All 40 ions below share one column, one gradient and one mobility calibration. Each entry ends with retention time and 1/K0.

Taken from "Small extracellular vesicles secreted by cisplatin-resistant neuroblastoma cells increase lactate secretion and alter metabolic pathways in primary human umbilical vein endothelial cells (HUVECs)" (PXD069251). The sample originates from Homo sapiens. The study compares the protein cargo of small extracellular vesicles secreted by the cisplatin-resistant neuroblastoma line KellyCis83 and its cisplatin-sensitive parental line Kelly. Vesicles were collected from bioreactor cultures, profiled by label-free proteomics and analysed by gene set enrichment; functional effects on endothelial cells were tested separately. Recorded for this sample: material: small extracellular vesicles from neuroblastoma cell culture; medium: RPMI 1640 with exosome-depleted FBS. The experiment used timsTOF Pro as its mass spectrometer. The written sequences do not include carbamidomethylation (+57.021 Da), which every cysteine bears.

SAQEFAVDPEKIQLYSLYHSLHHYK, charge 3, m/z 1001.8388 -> 1/K0 1.189, RT 37.4 min
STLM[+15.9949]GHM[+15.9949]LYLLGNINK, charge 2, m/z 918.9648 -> 1/K0 1.137, RT 32.7 min
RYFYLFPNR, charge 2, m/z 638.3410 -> 1/K0 0.922, RT 32.3 min
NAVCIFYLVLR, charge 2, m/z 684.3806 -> 1/K0 0.956, RT 54.1 min
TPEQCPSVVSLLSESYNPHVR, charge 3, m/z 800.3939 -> 1/K0 1.026, RT 39.7 min
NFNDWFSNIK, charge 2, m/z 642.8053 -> 1/K0 0.929, RT 42.7 min
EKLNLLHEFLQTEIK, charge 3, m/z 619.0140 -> 1/K0 0.839, RT 41.4 min
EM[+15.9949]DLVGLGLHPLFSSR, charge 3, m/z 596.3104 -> 1/K0 0.892, RT 43.1 min
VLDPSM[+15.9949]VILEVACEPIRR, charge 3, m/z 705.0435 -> 1/K0 0.941, RT 47.7 min
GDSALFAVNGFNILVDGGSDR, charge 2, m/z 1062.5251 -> 1/K0 1.200, RT 53.6 min
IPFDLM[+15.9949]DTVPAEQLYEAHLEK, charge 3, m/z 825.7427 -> 1/K0 1.029, RT 45.0 min
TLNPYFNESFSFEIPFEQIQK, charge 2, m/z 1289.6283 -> 1/K0 1.290, RT 56.9 min
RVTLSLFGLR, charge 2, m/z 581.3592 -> 1/K0 0.910, RT 37.8 min
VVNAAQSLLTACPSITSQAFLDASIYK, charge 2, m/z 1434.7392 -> 1/K0 1.382, RT 53.8 min
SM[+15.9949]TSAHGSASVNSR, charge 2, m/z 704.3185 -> 1/K0 0.936, RT 8.8 min
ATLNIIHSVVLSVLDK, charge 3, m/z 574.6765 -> 1/K0 0.841, RT 51.9 min
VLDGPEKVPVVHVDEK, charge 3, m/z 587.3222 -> 1/K0 0.865, RT 23.0 min
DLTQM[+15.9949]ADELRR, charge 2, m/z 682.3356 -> 1/K0 0.973, RT 20.6 min
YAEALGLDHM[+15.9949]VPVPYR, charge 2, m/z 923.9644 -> 1/K0 1.185, RT 32.8 min
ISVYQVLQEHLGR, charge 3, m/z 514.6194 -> 1/K0 0.784, RT 40.0 min
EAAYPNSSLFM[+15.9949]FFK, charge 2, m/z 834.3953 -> 1/K0 1.057, RT 49.4 min
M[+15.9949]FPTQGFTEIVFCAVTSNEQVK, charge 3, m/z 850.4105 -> 1/K0 1.047, RT 55.6 min
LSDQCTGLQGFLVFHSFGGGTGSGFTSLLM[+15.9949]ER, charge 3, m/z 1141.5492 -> 1/K0 1.085, RT 55.4 min
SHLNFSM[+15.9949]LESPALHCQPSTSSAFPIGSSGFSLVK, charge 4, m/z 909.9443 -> 1/K0 1.136, RT 44.0 min
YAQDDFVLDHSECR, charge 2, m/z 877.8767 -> 1/K0 1.117, RT 23.6 min
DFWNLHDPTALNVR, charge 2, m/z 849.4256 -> 1/K0 1.073, RT 40.5 min
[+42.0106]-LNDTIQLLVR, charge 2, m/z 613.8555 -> 1/K0 0.923, RT 45.8 min
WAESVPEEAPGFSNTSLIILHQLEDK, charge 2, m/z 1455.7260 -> 1/K0 1.373, RT 51.0 min
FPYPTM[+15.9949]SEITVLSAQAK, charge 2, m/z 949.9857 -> 1/K0 1.150, RT 40.3 min
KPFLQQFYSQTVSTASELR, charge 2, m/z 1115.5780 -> 1/K0 1.219, RT 43.4 min
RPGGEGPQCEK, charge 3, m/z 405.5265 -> 1/K0 0.654, RT 8.7 min
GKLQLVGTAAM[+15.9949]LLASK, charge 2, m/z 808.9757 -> 1/K0 1.097, RT 38.4 min
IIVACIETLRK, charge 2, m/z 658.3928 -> 1/K0 0.965, RT 27.2 min
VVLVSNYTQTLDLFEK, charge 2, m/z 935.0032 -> 1/K0 1.141, RT 49.3 min
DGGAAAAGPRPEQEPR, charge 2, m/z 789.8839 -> 1/K0 1.037, RT 10.5 min
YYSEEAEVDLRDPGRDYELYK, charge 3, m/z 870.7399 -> 1/K0 1.030, RT 31.1 min
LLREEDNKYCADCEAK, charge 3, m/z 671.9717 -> 1/K0 0.913, RT 12.2 min
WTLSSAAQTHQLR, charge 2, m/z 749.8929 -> 1/K0 1.062, RT 23.0 min
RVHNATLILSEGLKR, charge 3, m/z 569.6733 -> 1/K0 0.866, RT 18.5 min
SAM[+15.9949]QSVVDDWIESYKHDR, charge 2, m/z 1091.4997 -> 1/K0 1.202, RT 33.5 min